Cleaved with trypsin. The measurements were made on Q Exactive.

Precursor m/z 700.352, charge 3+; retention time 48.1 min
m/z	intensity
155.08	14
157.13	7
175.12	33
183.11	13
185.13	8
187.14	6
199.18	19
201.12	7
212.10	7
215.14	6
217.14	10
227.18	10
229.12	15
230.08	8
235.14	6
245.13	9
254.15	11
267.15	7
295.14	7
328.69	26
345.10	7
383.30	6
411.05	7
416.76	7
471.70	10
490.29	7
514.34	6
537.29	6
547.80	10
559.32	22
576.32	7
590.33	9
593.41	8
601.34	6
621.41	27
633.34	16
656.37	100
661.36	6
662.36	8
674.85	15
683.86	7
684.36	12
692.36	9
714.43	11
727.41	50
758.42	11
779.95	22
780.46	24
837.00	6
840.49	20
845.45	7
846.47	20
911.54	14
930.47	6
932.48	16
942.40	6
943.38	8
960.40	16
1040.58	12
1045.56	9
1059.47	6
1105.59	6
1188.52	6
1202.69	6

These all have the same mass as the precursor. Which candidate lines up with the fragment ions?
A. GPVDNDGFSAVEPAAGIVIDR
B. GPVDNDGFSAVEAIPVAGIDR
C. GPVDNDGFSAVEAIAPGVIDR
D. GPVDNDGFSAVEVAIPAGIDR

Option: C; peptide: GPVDNDGFSAVEAIAPGVIDR.

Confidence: very strong, 99%
Ion assignments: {"y6": 656.37, "y7": 727.41, "y1": 175.12, "y6^2+": 328.69, "y5": 559.32, "y8": 840.49, "b10": 960.40, "int. VE": 229.12, "b2": 155.08, "y9": 911.54, "y10": 1040.58, "b3": 254.15, "int. DN": 230.08, "int. AI": 185.13, "b10-NH3": 943.38, "int. DND": 345.10, "int. VE-CO": 201.12, "int. AI-CO": 157.13, "b11": 1059.47, "b10-H2O": 942.40, "b12": 1188.52}